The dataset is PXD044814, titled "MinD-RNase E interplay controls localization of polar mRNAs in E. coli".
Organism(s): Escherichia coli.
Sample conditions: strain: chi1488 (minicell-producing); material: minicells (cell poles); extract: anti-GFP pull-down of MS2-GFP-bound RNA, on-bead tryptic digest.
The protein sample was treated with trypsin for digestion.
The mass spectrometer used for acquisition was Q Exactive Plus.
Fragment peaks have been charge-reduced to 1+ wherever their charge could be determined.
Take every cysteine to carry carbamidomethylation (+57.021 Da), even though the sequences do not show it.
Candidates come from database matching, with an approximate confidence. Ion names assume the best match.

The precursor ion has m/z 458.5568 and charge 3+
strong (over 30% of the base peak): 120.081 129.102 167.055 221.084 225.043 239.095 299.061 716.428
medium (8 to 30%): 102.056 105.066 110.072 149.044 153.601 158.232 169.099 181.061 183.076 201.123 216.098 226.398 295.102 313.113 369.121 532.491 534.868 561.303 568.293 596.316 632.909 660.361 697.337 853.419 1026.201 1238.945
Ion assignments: y5 = 568.293; y6 = 697.337; y8 = 853.419; b2 = 216.098; imm. E = 102.056; imm. H = 110.072; imm. F = 120.081
Sequences that fit:
1. SQTGFGVEQGRAH (fairly confident)
Modifications: none
Formula: C57H88N20O20
Calculated monoisotopic mass: 1372.6484 Da
Error: +0.1 ppm
Bond coverage: 4 of 12
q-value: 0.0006
Species: Escherichia coli
Observed mass: 1372.649 Da